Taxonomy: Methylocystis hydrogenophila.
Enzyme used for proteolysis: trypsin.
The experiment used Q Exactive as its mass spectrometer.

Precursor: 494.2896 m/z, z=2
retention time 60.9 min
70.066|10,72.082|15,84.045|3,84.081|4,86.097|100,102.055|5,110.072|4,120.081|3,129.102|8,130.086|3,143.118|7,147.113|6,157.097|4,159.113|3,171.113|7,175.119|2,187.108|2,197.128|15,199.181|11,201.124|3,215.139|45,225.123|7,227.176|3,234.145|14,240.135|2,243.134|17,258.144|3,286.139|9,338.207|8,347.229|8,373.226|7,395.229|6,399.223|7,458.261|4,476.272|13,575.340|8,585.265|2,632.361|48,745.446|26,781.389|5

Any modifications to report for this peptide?
No, nothing to report.

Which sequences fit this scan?
ELLGVEISK
How sure: 99%

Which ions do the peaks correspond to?
y1+ 147.113, y2+ 234.145, y3+ 347.229, y4+ 476.272, y5+ 575.340, y6+ 632.361, y7+ 745.446, y7++ 373.226, b2+ 243.134, y1-H2O+ 129.102, y1-NH3+ 130.086, y4-H2O+ 458.261, b2-H2O+ 225.123, b3-H2O+ 338.207, b4-H2O+ 395.229, a1+ 102.055, a2+ 215.139, internal LG-CO 143.118, internal GV 157.097, internal LG 171.113, internal LL-CO 199.181, internal IS 201.124, internal LL 227.176, internal GVE 286.139, internal LGVE 399.223, imm. V 72.082, imm. E-H2O 84.045, imm. K-NH3 84.081, imm. L/I 86.097